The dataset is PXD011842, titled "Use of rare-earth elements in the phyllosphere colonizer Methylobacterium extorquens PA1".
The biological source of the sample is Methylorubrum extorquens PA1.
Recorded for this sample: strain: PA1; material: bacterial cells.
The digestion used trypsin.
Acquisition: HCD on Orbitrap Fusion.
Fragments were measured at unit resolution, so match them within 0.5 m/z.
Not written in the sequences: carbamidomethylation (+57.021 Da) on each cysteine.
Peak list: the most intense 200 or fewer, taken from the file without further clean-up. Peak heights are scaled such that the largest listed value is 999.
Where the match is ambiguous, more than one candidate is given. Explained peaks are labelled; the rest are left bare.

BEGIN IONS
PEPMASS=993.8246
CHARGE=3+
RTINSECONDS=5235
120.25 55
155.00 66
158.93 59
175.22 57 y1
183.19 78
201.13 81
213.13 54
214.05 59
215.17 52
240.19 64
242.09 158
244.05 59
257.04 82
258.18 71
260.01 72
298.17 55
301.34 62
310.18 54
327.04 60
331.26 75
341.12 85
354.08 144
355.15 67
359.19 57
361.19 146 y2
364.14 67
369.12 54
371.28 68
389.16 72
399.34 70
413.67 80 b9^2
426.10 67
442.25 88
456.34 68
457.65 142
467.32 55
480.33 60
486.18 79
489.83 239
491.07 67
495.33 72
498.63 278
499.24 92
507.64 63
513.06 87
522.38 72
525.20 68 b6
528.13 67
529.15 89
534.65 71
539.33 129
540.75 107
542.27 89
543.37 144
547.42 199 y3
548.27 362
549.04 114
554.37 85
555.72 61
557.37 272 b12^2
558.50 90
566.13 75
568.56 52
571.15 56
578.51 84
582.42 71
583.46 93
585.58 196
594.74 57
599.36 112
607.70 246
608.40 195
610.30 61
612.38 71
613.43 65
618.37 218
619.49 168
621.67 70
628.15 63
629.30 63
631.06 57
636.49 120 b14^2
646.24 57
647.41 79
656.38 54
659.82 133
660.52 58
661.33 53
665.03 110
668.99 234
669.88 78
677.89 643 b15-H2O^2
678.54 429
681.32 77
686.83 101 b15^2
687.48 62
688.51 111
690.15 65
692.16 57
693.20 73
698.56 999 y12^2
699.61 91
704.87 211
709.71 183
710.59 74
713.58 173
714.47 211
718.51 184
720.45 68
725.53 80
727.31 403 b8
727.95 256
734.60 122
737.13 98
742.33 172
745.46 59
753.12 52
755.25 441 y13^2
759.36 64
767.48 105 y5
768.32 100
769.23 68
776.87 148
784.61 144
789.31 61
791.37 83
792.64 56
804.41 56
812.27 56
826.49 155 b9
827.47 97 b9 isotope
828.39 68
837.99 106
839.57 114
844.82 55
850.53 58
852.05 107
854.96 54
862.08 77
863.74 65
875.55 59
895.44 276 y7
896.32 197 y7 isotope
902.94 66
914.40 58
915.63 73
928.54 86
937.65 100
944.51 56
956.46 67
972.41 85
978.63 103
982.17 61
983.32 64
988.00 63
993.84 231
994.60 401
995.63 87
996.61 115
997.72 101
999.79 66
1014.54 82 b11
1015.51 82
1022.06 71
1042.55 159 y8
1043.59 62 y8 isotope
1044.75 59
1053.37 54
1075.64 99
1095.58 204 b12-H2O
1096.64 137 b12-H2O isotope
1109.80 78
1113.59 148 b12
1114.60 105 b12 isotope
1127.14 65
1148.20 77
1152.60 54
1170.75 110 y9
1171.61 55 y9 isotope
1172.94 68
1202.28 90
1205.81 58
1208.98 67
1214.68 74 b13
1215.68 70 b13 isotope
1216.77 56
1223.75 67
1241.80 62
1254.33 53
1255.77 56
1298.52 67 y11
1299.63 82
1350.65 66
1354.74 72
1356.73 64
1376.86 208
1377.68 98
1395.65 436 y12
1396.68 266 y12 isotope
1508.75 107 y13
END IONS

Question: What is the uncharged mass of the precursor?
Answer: By the relation M = (m/z − 1.00728) × 3, M is 2978.452 Da.

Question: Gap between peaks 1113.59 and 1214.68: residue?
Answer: Gap 101.09: threonine (T), residue mass 101.05.

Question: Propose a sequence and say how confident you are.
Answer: ASAGHTAMVSTVTGTVLPGAQFGAGYWWR
Probability: 99%